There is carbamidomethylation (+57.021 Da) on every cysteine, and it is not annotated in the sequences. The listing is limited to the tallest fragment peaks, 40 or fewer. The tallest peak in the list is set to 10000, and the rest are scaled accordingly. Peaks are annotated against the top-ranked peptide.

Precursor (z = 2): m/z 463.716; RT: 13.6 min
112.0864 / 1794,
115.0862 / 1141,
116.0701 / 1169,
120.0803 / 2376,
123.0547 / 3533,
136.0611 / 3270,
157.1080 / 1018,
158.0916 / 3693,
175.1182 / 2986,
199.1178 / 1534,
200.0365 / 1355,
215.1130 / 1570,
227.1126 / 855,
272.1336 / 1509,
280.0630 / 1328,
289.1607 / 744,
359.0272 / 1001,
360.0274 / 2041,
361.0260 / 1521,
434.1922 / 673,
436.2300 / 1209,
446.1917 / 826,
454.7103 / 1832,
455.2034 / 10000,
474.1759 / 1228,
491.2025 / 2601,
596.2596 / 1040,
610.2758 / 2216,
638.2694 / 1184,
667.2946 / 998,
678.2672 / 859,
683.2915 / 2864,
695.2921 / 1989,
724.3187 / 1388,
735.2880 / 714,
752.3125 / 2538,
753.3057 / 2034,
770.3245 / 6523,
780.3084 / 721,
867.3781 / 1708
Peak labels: 175.1182 is y1 +R, 289.1607 is y3 +GG, 436.2300 is y4 +F, 596.2596 is y5 +C, 683.2915 is y6 +S, 770.3245 is y7 +S, 491.2025 is b4, 638.2694 is b5 +F, 695.2921 is b6 +G, 752.3125 is b7 +G, 157.1080 is y1-H2O, 158.0916 is y1-NH3, 215.1130 is y2-NH3, 272.1336 is y3-NH3, 227.1126 is b2-NH3, 474.1759 is b4-NH3, 678.2672 is b6-NH3, 735.2880 is b7-NH3, 610.2758 is a5, 667.2946 is a6, 724.3187 is a7, 454.7103 is p-H2O²⁺, 455.2034 is p-NH3²⁺, 112.0864 is immonium R-NH3, 120.0803 is immonium F
Top candidate: RSSCFGGR
ID confidence: 99%
Modifications: only the fixed ones
Molecular formula: C36H59N15O12S
Theoretical neutral mass: 925.4188 Da
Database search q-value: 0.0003
Source protein: Natriuretic peptides A (NPPA, P01160)
Measured neutral mass: 925.417 Da
Residues whose order the peaks leave open: none

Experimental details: Cleaved with trypsin. Acquisition: HCD on Q Exactive HF.